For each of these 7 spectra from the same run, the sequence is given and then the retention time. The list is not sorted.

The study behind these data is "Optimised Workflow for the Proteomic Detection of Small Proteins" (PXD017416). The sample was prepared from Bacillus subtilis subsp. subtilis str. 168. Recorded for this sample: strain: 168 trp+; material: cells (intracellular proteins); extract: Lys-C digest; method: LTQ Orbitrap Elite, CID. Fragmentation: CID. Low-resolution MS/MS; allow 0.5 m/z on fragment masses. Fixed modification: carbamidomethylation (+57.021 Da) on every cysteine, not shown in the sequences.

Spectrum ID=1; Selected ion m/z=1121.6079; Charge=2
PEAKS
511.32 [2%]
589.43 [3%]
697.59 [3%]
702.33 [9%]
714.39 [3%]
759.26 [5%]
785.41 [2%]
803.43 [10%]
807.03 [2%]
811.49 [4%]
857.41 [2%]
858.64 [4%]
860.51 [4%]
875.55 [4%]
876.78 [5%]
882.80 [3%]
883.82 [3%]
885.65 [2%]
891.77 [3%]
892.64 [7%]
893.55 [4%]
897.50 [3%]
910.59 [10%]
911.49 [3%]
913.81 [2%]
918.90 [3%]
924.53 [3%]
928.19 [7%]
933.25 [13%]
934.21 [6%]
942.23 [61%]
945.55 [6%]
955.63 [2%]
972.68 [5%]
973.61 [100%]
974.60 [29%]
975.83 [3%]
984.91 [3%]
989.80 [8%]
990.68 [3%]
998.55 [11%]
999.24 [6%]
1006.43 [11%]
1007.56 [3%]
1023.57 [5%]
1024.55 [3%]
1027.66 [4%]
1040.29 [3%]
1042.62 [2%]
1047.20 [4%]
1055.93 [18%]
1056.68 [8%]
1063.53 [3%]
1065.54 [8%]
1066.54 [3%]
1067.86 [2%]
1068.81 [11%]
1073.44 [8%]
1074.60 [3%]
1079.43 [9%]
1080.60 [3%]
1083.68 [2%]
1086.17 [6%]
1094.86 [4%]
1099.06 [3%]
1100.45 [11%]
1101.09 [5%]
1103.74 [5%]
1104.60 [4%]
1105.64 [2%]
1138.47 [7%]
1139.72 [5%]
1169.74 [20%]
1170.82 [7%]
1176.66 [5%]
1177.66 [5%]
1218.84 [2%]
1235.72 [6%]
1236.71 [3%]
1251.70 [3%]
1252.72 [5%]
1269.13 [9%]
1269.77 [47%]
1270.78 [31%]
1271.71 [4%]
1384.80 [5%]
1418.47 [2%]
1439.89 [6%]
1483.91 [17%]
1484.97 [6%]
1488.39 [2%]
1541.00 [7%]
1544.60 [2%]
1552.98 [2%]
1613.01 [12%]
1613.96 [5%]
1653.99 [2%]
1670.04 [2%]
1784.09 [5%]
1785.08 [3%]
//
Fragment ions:
y8 858.64
y9 +N 972.68
y10 +T 1073.44
y12 +PV 1269.77
y14 +GL 1439.89
y16 +LT 1653.99
b5 589.43
b6 +L 702.33
b7 +T 803.43
b8 +G 860.51
b9 +L 973.61
b11 +PV 1169.74
b13 +TN 1384.80
b14 +V 1483.91
b15 +E 1613.01
b16 +G 1670.04
b18²⁺ +NV 942.23
b19²⁺ +I 998.55
y12-H2O 1251.70
b7-H2O 785.41
b18-H2O²⁺ 933.25
b19-H2O²⁺ 989.80
a9 945.55
a10 1042.62
b9 M+1 974.60
y10 M+1 1074.60
b11 M+1 1170.82
b14 M+1 1484.97
b15 M+1 1613.96
Best hit: RGVEFLTGLPVTNVEGNVIDL, 0.99
RT: 60.7 min

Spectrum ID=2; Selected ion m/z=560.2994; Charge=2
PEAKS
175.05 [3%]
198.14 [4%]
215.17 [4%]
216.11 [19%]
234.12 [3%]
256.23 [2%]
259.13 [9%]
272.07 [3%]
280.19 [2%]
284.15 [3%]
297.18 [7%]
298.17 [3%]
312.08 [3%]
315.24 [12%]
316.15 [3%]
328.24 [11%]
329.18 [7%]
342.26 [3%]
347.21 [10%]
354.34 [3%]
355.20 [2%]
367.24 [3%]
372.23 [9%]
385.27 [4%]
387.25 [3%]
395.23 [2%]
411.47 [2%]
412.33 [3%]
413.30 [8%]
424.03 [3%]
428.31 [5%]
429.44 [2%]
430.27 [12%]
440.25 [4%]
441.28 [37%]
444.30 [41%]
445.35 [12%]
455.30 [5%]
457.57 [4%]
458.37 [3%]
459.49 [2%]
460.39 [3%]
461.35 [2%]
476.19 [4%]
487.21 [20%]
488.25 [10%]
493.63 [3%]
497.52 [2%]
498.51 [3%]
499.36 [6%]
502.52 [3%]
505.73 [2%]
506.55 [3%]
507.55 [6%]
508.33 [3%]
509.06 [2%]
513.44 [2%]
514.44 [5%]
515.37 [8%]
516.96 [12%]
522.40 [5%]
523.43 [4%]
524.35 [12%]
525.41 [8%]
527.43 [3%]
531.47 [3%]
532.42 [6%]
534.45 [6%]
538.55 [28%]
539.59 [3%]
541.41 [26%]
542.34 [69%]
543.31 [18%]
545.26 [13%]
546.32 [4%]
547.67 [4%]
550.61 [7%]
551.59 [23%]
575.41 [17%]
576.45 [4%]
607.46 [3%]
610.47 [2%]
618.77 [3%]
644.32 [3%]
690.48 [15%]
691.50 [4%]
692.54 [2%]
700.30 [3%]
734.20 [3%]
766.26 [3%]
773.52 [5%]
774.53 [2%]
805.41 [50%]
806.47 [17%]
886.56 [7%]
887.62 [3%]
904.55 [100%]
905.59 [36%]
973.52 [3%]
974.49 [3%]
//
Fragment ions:
y2 +SK 234.12
y3 +L 347.21
y5 +VE 575.41
y6 +D 690.48
y7 +D 805.41
y8 +V 904.55
y9²⁺ +K 516.96
b2 +SK 216.11
b3 +V 315.24
b4 +D 430.27
b5 +D 545.26
b6 +V 644.32
b9 +ELS 973.52
b2-H2O 198.14
b3-H2O 297.18
b4-H2O 412.33
b4-NH3 413.30
precursor-H2O²⁺ 551.59
b5 M+1 546.32
y5 M+1 576.45
y6 M+1 691.50
y7 M+1 806.47
y8 M+1 905.59
Best hit: SKVDDVELSK, 0.99
RT: 15.5 min

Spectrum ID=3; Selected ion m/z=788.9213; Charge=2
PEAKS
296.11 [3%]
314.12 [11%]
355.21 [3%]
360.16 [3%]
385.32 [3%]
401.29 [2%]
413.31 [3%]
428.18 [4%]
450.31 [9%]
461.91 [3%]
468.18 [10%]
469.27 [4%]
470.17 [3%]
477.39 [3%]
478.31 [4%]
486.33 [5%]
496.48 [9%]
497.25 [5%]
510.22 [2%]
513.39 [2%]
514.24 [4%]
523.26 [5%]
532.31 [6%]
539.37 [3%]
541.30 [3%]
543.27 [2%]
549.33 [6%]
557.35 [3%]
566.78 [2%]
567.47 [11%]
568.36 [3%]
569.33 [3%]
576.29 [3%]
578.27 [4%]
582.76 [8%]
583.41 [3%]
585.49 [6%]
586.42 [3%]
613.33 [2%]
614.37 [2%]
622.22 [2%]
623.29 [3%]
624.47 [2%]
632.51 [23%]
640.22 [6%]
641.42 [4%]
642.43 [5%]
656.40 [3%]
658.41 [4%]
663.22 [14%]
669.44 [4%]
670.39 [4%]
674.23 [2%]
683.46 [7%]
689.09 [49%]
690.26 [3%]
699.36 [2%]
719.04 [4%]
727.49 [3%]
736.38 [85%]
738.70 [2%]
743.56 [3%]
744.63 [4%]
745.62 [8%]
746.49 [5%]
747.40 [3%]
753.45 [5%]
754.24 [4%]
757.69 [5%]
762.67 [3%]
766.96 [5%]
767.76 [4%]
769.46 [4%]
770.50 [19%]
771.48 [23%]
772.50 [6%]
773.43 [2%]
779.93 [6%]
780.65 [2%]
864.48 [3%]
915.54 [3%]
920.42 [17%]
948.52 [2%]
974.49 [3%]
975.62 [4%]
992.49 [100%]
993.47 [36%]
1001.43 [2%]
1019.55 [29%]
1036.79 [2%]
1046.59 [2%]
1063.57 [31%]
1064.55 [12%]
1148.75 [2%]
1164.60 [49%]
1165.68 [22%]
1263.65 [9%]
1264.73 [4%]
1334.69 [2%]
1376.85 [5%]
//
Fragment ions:
y3 +GRK 360.16
y8 992.49
y9 +A 1063.57
y10 +T 1164.60
y11 +V 1263.65
y11²⁺ 632.51
y12²⁺ +L 689.09
b3 +TVL 314.12
b4 +V 413.31
b5 +T 514.24
b6 +A 585.49
y8-H2O 974.49
b3-H2O 296.11
b6-H2O 567.47
a4 385.32
a5 486.33
a6 557.35
b6 M+1 586.42
y8 M+1 993.47
y9 M+1 1064.55
y10 M+1 1165.68
y11 M+1 1264.73
Best hit: TVLVTAPYNEEGRK, 0.99
RT: 21.5 min

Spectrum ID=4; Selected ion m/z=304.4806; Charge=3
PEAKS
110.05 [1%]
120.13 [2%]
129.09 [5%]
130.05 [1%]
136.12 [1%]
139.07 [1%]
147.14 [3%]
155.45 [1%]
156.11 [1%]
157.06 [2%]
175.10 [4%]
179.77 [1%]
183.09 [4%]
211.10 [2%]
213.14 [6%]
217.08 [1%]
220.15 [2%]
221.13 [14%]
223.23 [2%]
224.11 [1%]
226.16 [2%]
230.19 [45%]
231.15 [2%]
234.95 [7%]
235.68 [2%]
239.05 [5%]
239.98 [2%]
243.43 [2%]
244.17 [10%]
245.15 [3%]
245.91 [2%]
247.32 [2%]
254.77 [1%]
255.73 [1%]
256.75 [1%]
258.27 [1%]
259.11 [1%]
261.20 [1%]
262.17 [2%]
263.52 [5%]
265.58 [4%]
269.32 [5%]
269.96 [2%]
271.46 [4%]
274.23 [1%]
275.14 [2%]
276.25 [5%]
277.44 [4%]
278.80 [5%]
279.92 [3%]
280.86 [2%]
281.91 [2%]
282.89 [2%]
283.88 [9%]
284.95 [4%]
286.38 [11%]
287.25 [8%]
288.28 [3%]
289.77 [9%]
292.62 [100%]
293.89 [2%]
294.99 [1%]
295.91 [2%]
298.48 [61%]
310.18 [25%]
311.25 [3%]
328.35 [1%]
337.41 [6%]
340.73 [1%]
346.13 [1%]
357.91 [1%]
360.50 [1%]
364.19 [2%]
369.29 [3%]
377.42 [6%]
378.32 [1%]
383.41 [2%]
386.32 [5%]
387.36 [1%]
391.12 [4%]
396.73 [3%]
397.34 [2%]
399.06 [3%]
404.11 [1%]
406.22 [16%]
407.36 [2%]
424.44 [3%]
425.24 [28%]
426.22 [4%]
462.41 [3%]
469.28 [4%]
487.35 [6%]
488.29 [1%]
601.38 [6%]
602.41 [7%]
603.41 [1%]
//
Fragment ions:
y1 +K 147.14
y2 +Y 310.18
y3 +D 425.24
b3 +THF 386.32
b4 +T 487.35
b4²⁺ 244.17
b5 +D 602.41
b2-H2O 221.13
b5-H2O²⁺ 292.62
precursor-H2O³⁺ 298.48
b3 M+1 387.36
y3 M+1 426.22
b4 M+1 488.29
b5 M+1 603.41
Best hit: THFTDYK, 0.90
RT: 11.9 min

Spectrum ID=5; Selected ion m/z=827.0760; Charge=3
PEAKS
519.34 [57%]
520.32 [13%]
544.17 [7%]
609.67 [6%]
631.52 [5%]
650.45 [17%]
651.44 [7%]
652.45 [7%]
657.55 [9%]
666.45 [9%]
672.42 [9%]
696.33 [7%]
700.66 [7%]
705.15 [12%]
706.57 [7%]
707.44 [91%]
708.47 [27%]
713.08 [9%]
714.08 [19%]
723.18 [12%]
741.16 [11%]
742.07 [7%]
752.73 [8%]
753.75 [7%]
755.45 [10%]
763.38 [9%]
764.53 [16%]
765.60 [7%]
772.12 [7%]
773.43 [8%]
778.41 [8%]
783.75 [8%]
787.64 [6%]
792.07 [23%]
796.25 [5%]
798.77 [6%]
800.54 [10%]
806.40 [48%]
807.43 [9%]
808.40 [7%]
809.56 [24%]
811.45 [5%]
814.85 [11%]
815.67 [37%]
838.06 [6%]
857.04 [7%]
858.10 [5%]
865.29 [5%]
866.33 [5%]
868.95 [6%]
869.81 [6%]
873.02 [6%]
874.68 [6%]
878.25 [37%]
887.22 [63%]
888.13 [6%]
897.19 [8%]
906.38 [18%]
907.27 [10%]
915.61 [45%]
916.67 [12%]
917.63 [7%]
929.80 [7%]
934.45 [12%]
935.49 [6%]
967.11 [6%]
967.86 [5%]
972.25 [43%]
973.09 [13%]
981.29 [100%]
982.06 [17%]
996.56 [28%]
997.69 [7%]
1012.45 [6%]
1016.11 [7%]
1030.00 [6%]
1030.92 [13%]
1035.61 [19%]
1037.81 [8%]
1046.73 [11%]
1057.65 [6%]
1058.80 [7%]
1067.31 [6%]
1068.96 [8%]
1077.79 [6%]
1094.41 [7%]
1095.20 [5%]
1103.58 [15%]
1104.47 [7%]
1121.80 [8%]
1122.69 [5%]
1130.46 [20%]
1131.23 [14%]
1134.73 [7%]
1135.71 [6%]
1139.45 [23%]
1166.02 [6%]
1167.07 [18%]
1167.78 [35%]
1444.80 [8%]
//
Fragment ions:
y4 519.34
y5 +M 650.45
y6 +G 707.44
y7 +V 806.40
y8 +Q 934.45
y9 +T 1035.61
y11²⁺ +LL 631.52
y14²⁺ +ARE 809.56
y18²⁺ 1046.73
y20²⁺ +AN 1139.45
b12²⁺ 666.45
b13 +L 1444.80
b13²⁺ 723.18
b14²⁺ +T 773.43
b16²⁺ +QV 887.22
b17²⁺ +G 915.61
b18²⁺ +M 981.29
b21²⁺ +PFQ 1167.07
y14-H2O²⁺ 800.54
b12-H2O²⁺ 657.55
b13-H2O²⁺ 714.08
b14-H2O²⁺ 764.53
b16-H2O²⁺ 878.25
b18-H2O²⁺ 972.25
y4 M+1 520.32
y5 M+1 651.44
y6 M+1 708.47
y7 M+1 807.43
y8 M+1 935.49
Best hit: TTANTDEEARELLTQVGMPFQK, 0.99
RT: 49.6 min

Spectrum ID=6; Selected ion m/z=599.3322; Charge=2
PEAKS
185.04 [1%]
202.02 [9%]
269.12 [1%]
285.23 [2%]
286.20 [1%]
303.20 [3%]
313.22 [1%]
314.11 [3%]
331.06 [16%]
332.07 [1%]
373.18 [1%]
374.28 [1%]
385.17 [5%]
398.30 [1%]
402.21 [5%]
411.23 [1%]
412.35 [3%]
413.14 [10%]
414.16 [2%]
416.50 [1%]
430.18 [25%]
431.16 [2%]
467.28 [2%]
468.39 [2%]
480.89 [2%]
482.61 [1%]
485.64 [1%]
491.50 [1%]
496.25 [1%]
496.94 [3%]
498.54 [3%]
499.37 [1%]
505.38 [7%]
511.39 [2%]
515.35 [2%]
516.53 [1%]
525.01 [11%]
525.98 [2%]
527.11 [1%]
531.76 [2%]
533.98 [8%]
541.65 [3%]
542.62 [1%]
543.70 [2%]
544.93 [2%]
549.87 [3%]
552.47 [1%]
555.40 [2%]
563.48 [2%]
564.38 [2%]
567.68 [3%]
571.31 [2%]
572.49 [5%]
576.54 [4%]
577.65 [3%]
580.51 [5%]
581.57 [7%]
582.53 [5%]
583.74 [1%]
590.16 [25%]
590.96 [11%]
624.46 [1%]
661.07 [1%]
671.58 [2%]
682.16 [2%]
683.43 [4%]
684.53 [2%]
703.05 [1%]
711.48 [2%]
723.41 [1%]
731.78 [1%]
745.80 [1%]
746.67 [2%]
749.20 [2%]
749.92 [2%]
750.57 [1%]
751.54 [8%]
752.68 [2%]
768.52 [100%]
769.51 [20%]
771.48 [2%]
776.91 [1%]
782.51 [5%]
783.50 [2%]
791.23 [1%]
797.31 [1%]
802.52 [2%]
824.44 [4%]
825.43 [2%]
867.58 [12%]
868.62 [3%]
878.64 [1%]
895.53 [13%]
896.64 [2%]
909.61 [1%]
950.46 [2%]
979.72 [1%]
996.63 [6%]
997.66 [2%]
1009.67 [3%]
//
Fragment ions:
y5 515.35
y6 +R 671.58
y7 +P 768.52
y8 +V 867.58
y9 +E 996.63
b2 +SN 202.02
b3 +E 331.06
b4 +V 430.18
b6 +PR 683.43
b7 +V 782.51
b8 +L 895.53
b9 +N 1009.67
b10²⁺ +G 533.98
y3-H2O 285.23
y7-NH3 751.54
b3-NH3 314.11
b4-H2O 412.35
b4-NH3 413.14
b10-H2O²⁺ 525.01
a4 402.21
precursor-H2O²⁺ 590.16
b4-NH3 M+1 414.16
b4 M+1 431.16
b6 M+1 684.53
y7-NH3 M+1 752.68
y7 M+1 769.51
b7 M+1 783.50
y8 M+1 868.62
b8 M+1 896.64
y9 M+1 997.66
Best hit: SNEVPRVLNGL, 0.99
RT: 35.5 min

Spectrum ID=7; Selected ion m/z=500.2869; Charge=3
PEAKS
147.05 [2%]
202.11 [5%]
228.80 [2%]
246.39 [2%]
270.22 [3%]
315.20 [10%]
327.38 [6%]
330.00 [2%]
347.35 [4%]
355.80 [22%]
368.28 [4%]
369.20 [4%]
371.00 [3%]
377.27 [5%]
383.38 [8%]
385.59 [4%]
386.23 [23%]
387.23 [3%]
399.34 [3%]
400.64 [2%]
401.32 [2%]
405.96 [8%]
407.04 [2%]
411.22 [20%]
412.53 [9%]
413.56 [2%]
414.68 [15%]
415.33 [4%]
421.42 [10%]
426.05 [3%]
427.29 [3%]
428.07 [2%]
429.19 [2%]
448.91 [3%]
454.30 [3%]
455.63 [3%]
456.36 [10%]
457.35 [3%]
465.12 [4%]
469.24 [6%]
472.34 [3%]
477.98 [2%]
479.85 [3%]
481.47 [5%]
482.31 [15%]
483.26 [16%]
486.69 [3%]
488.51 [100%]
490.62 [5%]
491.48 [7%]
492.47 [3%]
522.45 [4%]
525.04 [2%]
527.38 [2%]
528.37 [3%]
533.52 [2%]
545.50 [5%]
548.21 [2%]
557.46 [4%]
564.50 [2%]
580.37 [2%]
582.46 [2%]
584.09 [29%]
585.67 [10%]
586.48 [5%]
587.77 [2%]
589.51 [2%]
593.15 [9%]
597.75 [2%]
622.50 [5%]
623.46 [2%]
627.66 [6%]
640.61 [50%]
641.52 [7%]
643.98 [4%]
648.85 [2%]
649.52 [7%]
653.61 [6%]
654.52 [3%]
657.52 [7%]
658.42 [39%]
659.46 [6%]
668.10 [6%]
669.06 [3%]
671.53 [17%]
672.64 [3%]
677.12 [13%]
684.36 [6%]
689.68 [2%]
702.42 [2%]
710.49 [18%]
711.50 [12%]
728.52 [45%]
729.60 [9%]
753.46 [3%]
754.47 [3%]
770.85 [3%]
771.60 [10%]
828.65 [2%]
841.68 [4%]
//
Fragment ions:
y4 456.36
y5 +T 557.46
y6 +N 671.53
y7 +G 728.52
y8 +I 841.68
y8²⁺ 421.42
y11²⁺ +TEL 593.15
b2 +NS 202.11
b3 +I 315.20
b6 +TEL 658.42
b7 +I 771.60
b7²⁺ 386.23
b8²⁺ +G 414.68
b13²⁺ 677.12
y7-H2O 710.49
y7-H2O²⁺ 355.80
y8-H2O²⁺ 412.53
y11-H2O²⁺ 584.09
y12-H2O²⁺ 640.61
b8-H2O²⁺ 405.96
y4 M+1 457.35
b6 M+1 659.46
y6 M+1 672.64
y7 M+1 729.60
Best hit: NSITELIGNTPIVK, 0.99
RT: 47.1 min